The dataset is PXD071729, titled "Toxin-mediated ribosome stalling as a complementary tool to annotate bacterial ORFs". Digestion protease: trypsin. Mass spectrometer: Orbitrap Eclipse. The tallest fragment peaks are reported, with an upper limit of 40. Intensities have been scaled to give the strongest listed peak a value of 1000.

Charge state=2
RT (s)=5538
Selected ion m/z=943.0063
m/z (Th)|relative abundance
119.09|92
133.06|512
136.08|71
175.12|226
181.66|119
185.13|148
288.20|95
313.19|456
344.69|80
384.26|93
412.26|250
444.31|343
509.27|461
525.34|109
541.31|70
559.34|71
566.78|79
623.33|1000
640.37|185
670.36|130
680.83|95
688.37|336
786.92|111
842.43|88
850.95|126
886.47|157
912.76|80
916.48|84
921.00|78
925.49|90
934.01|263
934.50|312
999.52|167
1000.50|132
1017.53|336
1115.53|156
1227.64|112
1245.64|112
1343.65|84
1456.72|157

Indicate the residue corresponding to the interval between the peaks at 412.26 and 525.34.
Taking the difference yields 113.08, in agreement with leucine or isoleucine (L/I), residue mass 113.08.

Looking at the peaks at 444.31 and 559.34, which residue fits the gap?
A gap of 115.03 fits aspartate (D), residue mass 115.03.

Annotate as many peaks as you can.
{"175.12": "y1 +R", "288.20": "y2 +L", "444.31": "y3 +R", "559.34": "y4 +D", "688.37": "y5 +E", "916.48": "y7 +LD", "1017.53": "y8 +T", "509.27": "y8(2+)", "566.78": "y9(2+) +D", "1245.64": "y10 +I", "623.33": "y10(2+)", "680.83": "y11(2+) +D", "786.92": "y13(2+) +VL", "850.95": "y14(2+) +Q", "886.47": "y15(2+) +A", "185.13": "b2 +LA", "313.19": "b3 +Q", "412.26": "b4 +V", "525.34": "b5 +L", "640.37": "b6 +D", "541.31": "y4-18", "670.36": "y5-18", "999.52": "y8-18", "1000.50": "y8-17", "1115.53": "y9-17", "1227.64": "y10-18", "1343.65": "y11-17", "1456.72": "y12-17", "842.43": "y14-17(2+)", "384.26": "a4", "934.01": "precursor-18(2+)", "934.50": "precursor-17(2+)"}

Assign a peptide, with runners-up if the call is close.
LAQVLDIDTLDEDRLR - confident, 99%

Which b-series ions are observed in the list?
b2, b3, b4, b5 and b6.

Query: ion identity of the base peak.
The identity of the m/z 623.33 peak is y10(2+): the last 10 residues (IDTLDEDRLR), charge 2+.